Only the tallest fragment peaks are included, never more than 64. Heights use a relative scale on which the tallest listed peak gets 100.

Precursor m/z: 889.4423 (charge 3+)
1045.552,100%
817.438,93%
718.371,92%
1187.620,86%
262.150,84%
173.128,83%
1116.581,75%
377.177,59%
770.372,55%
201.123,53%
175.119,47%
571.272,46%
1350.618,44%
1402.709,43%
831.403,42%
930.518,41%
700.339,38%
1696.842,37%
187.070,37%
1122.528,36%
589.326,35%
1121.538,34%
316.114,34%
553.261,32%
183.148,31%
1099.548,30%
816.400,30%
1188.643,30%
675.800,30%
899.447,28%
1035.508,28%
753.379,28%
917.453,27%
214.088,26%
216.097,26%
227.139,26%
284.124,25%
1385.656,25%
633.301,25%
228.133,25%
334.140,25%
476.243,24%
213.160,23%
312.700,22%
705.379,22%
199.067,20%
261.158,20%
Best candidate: SIPDASSIQAFM[+15.9949]SQAADLVELVDSR
Estimated probability: 99%
Modified residues: oxidation on M12
Chemical formula: C113H184N30O42S
Theoretical neutral mass: 2665.2905 Da
Precursor error: +5.5 ppm
Explained intensity: 64%
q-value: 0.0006
Precursor neutral mass: 2665.305 Da
Fragment annotation: 175.119 (y1) | 262.150 (y2) | 377.177 (y3) | 476.243 (y4) | 589.326 (y5) | 718.371 (y6) | 817.438 (y7) | 930.518 (y8) | 1045.552 (y9) | 1116.581 (y10) | 1187.620 (y11) | 1402.709 (y13) | 1696.842 (y15) | 201.123 (b2) | 571.272 (b6) | 899.447 (b9) | 553.261 (b6-H2O) | 753.379 (b8-H2O) | 1099.548 (b11-H2O) | 173.128 (a2) | 187.070 (int(DA)) | 213.160 (int(LV)) | 216.097 (int(SQ)) | 284.124 (int(PDA))

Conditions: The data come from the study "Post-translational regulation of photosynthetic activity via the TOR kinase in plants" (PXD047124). The biological source of the sample is Nicotiana benthamiana. Digestion of the proteins employed trypsin. Recorded with HCD fragmentation (instrument: Q Exactive).